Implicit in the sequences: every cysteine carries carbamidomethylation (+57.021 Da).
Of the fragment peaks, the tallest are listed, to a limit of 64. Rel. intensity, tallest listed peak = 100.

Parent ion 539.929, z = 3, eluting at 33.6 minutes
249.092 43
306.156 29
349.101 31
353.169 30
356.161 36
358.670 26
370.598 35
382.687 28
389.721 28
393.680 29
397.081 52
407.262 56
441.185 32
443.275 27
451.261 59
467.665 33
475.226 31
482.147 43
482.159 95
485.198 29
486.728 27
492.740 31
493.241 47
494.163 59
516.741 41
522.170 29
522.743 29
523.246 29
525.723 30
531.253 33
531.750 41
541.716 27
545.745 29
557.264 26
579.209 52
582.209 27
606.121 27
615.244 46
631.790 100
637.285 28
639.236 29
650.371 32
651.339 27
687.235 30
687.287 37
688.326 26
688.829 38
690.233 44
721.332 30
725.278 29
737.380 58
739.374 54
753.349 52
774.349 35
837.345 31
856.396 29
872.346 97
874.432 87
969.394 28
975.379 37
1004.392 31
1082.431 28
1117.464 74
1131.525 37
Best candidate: LELMEQHSQDFIK
Certainty: high, 99%
Mods: none
Formula: C71H112N18O23S
Calculated mass: 1616.7868 Da
Bonds covered: 6 of 12
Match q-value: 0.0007
Measured neutral mass: 1616.765 Da
Order not fixed by the main ion series: L1-E2, E5-Q6, S8-D10, F11-K13
Interpreted peaks: y3 = 407.262, y8-H2O(2+) = 492.740, y8-NH3(2+) = 493.241, y9-H2O(2+) = 557.264, y10(2+) = 631.790, y11(2+) = 688.326, y11(2+)+i = 688.829, y6 = 737.380, y7 = 874.432, y9 = 1131.525

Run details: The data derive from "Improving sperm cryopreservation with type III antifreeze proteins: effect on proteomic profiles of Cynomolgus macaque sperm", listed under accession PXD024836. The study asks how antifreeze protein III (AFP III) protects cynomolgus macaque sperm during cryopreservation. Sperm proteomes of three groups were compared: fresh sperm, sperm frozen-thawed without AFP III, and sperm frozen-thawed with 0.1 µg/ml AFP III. Experimental condition: organism: Macaca fascicularis; material: sperm. Digestion: trypsin. These spectra were measured on timsTOF Pro.